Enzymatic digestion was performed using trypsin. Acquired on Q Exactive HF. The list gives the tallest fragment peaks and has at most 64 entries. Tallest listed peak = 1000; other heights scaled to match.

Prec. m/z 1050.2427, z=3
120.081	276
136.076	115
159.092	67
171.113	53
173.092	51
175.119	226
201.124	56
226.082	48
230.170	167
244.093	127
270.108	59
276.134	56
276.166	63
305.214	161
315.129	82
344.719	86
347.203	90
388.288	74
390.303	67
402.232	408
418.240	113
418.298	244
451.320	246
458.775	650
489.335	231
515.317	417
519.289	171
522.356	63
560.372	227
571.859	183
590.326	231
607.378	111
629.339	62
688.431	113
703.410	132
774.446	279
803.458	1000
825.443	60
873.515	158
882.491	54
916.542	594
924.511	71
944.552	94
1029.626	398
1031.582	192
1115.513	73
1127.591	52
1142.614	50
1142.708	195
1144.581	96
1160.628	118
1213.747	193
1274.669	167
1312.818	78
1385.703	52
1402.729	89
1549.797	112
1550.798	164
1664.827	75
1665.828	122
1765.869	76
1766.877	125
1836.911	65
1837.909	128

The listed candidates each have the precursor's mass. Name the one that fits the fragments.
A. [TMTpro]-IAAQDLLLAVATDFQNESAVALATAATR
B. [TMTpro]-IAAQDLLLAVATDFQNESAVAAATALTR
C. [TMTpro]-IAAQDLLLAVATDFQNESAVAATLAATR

A = [TMTpro]-IAAQDLLLAVATDFQNESAVALATAATR.

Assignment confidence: 0.99
Fragment assignments:
  120.081 immonium F
  171.113 int(AV)
  173.092 int(AT)
  175.119 y1
  244.093 int(QD)
  276.134 int(FQ)
  276.166 y2
  305.214 whole tag
  315.129 int(AQD)
  347.203 y3
  390.303 a1
  418.240 y4
  418.298 b1
  489.335 b2
  519.289 y5
  560.372 b3
  590.326 y6
  688.431 b4
  703.410 y7
  774.446 y8
  803.458 b5
  873.515 y9
  916.542 b6
  944.552 y10
  1029.626 b7
  1031.582 y11
  1142.614 y12-H2O
  1142.708 b8
  1160.628 y12
  1213.747 b9
  1274.669 y13
  1312.818 b10
  1385.703 y14-NH3
  1402.729 y14
  1549.797 y15
  1550.798 y15 M+1
  1664.827 y16
  1665.828 y16 M+1
  1765.869 y17
  1766.877 y17 M+1
  1836.911 y18
  1837.909 y18 M+1